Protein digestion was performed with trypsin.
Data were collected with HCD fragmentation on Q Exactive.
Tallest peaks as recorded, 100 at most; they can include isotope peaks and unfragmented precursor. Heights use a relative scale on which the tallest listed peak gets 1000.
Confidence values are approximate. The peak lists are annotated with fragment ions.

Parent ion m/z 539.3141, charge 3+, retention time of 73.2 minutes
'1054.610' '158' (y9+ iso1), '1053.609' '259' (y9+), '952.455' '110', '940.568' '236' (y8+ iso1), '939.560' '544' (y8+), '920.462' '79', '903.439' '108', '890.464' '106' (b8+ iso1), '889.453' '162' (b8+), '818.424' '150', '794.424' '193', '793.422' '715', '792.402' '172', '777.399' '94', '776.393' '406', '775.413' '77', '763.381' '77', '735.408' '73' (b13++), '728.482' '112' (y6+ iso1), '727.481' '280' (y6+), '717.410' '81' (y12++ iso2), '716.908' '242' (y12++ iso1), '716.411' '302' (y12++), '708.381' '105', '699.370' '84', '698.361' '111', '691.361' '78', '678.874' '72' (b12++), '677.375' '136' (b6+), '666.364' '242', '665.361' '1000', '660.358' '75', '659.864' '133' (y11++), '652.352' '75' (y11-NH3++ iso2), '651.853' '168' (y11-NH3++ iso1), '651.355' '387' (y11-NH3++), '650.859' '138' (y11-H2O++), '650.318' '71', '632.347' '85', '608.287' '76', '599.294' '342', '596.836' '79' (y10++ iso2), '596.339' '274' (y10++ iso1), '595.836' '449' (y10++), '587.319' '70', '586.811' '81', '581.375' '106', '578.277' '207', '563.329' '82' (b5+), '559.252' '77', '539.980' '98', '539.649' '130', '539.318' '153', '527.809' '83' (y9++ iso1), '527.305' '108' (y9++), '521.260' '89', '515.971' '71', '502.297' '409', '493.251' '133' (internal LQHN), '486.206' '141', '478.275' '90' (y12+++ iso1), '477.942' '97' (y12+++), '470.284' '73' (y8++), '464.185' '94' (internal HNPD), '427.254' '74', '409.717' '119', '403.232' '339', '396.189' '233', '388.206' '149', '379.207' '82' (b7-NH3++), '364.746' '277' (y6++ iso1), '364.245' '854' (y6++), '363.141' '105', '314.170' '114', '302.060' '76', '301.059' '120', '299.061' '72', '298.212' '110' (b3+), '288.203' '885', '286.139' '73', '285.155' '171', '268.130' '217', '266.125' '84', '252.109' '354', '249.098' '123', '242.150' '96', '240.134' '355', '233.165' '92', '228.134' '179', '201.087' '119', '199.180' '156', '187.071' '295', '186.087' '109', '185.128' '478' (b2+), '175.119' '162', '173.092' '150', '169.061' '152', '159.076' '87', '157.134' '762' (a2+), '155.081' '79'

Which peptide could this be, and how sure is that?
ALLQHNPDLRPTLK
Confidence: almost certain
Competing matches: n/a
Likely co-fragmented peptide: EGVQYVDLR, 2+, precursor 539.78. Ions: 175.119 y1+, 187.071 b2+, 286.139 b3+, 288.203 y2+, 403.232 y3+, 502.297 y4+, 665.361 y5+, 793.422 y6+